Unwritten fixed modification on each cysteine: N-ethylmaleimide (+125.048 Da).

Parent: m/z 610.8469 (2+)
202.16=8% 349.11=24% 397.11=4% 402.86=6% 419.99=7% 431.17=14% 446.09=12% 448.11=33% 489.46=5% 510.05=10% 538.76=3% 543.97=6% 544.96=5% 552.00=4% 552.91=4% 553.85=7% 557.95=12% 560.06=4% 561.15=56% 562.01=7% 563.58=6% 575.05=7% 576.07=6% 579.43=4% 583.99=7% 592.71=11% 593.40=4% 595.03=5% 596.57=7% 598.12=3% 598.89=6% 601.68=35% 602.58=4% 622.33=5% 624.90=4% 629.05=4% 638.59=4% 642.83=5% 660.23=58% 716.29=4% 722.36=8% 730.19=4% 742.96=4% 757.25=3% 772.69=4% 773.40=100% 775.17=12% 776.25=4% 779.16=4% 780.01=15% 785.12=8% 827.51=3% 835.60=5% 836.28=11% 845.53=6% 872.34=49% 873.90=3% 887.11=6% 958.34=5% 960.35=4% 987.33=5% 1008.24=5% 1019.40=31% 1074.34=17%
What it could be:
* SNFVIVDSVIK: confident
Modified residues: none
Formula: C56H93N13O17
Calculated mass: 1219.6812 Da
Error: -1.6 ppm
Explained intensity: 65%
Cleavages seen: 7 of 10
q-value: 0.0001
Peak labels: 202.16 is b2 | 349.11 is b3 | 419.99 is a4 | 431.17 is b4-NH3 | 446.09 is y4 | 448.11 is b4 | 510.05 is y9(2+) | 561.15 is y5 | 562.01 is y5 isotope | 601.68 is prec-H2O(2+) | 660.23 is y6 | 757.25 is b7-H2O | 773.40 is y7 | 775.17 is b7 | 776.25 is b7 isotope | 872.34 is y8 | 1019.40 is y9 | 1074.34 is b10

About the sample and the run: Digestion of the proteins employed trypsin. Measured on Orbitrap Fusion Lumos (CID). Expect fragment mass errors of up to 0.5 m/z.